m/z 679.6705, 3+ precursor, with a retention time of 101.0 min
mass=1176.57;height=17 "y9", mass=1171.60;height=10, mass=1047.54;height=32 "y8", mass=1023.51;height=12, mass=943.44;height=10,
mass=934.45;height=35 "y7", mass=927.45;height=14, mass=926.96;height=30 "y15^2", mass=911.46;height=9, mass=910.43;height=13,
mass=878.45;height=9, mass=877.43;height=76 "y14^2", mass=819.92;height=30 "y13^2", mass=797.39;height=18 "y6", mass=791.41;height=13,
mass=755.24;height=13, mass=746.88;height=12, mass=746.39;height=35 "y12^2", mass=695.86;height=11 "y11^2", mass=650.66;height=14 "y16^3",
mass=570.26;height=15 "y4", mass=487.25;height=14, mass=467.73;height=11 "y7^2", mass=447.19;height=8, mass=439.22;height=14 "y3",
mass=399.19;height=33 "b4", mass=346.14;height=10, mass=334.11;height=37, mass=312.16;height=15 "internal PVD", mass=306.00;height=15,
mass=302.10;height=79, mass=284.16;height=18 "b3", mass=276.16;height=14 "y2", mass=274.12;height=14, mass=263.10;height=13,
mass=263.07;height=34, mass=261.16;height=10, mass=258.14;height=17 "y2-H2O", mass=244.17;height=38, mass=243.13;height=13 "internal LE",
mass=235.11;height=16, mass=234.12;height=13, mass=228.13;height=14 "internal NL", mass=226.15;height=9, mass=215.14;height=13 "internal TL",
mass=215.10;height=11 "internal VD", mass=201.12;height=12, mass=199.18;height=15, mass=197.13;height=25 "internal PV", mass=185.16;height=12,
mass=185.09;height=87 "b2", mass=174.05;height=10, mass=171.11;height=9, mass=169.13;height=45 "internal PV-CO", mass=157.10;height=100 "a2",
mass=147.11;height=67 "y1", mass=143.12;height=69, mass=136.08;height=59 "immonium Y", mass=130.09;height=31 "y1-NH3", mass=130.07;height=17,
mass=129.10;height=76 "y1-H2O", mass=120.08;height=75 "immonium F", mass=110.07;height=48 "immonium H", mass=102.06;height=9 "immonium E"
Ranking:
1) SPVDFTTLELHNLMYEK, secure
Elemental formula: C92H141N21O29S
Bond coverage: 14 of 16
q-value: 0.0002
Neutral mass: 2035.990 Da

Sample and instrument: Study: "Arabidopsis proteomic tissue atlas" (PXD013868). The origin of the sample is Arabidopsis thaliana. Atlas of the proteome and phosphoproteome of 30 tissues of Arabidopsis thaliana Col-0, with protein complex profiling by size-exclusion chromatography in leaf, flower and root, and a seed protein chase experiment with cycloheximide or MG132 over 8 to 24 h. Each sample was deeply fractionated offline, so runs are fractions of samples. Sample details: strain: Columbia-0; genotype: wild type. Digestion of the proteins employed trypsin. Instrument used: Q Exactive HF. Fragmentation used: HCD.